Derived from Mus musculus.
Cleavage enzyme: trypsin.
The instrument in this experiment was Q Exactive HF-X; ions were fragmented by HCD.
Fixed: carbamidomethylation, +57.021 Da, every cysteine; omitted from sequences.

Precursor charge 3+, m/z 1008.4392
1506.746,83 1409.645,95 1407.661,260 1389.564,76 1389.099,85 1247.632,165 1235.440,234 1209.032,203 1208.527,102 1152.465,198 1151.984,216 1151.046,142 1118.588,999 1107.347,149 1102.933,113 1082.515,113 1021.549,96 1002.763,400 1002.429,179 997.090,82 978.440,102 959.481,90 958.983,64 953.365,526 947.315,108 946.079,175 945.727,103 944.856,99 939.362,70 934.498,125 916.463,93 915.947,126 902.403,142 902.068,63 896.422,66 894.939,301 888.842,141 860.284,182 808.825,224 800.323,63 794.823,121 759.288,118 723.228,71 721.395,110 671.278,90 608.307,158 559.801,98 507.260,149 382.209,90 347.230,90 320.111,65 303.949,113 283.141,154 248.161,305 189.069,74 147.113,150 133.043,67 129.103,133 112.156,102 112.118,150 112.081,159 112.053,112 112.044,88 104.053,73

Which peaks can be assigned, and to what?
{"147.11": "y1+ +K", "248.16": "y2+ +T", "347.23": "y3+ +V", "507.26": "y4+ +C", "608.31": "y5+ +T", "721.40": "y6+ +L", "934.50": "y9+ +GGV", "1118.59": "y11+ +PS", "559.80": "y11++", "1247.63": "y12+ +E", "1407.66": "y13+ +C", "1506.75": "y14+ +V", "894.94": "y17++ +PGQ", "958.98": "y18++ +K", "1082.52": "y20++ +SC", "1151.05": "y21++ +H", "902.07": "y24+++ +CQD", "189.07": "b2+ +GM", "320.11": "b3+ +M", "723.23": "b6+ +CQD", "860.28": "b7+ +H", "947.32": "b8+ +S", "1107.35": "b9+ +C", "1235.44": "b10+ +K", "759.29": "b13++ +PGQ", "808.83": "b14++ +V", "888.84": "b15++ +C", "953.37": "b16++ +E", "129.10": "y1-H2O+", "944.86": "b16-NH3++", "1002.43": "precursor-H2O+++", "1002.76": "precursor-NH3+++", "283.14": "internal PGQ", "382.21": "internal PGQV", "671.28": "internal PGQVCE", "104.05": "imm(M)", "133.04": "imm(C(cam))", "902.40": "y24+++ 13C", "959.48": "y18++ 13C"}

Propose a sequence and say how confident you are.
GMMCQDHSCKPGQVCEPSGGVLTCVTK
Estimated confidence: secure, 99%